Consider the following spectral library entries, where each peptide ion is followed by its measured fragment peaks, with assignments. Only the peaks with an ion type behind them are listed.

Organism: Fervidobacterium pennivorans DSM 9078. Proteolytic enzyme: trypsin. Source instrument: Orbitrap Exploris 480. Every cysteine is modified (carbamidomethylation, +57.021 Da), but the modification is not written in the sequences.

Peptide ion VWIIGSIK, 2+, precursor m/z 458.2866
129.102 ... 382 y1-H2O | 130.086 ... 110 y1-NH3 | 147.113 ... 240 y1 | 159.091 ... 250 Imm-W | 199.180 ... 111 int(II-CO) |
227.175 ... 98 int(II) | 258.161 ... 552 a2 | 260.197 ... 111 y2 | 272.176 ... 120 int(WI-CO) | 286.155 ... 427 b2 |
300.170 ... 94 int(WI) | 347.230 ... 110 y3 | 371.231 ... 192 int(IIGS) | 386.240 ... 80 y4-H2O | 399.239 ... 52 b3 |
400.239 ... 58 y7-NH3 2+ | 404.249 ... 339 y4 | 517.333 ... 504 y5 | 630.418 ... 999 y6 | 816.497 ... 324 y7
Chance of being right: 99%

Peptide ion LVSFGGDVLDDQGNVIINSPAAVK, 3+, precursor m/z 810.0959
120.081 ... 206 Imm-F | 129.102 ... 465 y1-H2O | 130.086 ... 141 y1-NH3 | 147.113 ... 298 y1 | 185.165 ... 639 a2 |
207.113 ... 130 int(SF-CO) | 213.160 ... 462 b2 | 235.108 ... 82 int(SF) | 240.134 ... 132 int(PAA) | 244.093 ... 123 int(DQ) |
246.181 ... 88 y2 | 282.181 ... 105 b3-H2O | 300.193 ... 116 b3 | 317.218 ... 97 y3 | 339.202 ... 204 int(PAAV) |
485.309 ... 384 y5 | 572.341 ... 226 y6 | 658.319 ... 107 b7-H2O | 676.331 ... 189 b7 | 686.383 ... 591 y7 |
757.387 ... 97 b8-H2O | 775.398 ... 212 b8 | 799.468 ... 999 y8 | 888.487 ... 101 b9 | 912.552 ... 922 y9 |
1003.506 ... 94 b10 | 1118.531 ... 83 b11 | 1182.681 ... 91 y12 | 1417.661 ... 90 b14
Chance of being right: 98%

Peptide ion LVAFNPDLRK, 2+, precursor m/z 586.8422
120.081 ... 218 Imm-F | 129.102 ... 476 y1-H2O | 130.086 ... 294 y1-NH3 | 143.118 ... 45 int(VA-CO) | 147.113 ... 482 y1 |
171.112 ... 58 int(VA) | 185.165 ... 999 a2 | 191.118 ... 155 int(AF-CO) | 213.087 ... 115 int(PD) | 213.160 ... 634 b2 |
219.112 ... 99 int(AF) | 262.118 ... 81 int(FN) | 284.197 ... 233 b3 | 326.170 ... 115 int(PDL) | 333.156 ... 64 int(AFN) |
371.713 ... 55 y6 2+ | 416.297 ... 391 y3 | 480.767 ... 95 y8 2+ | 628.377 ... 488 y5 | 725.395 ... 80 y6-NH3 |
742.420 ... 368 y6 | 889.488 ... 380 y7 | 943.498 ... 99 y8-NH3 | 960.525 ... 942 y8 | 1059.597 ... 69 y9
Chance of being right: 99%

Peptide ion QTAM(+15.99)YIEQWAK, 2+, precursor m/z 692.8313
129.102 ... 999 y1-H2O | 130.086 ... 214 y1-NH3 | 136.075 ... 954 Imm-Y | 147.113 ... 476 y1 | 159.091 ... 474 Imm-W |
212.103 ... 153 b2-H2O | 218.150 ... 210 y2 | 230.111 ... 106 b2 | 404.229 ... 191 y3 | 661.330 ... 304 y5 |
774.415 ... 261 y6 | 937.472 ... 323 y7 | 963.424 ... 116 b8-H2O | 1091.548 ... 174 y9-CH4SO
Chance of being right: 99%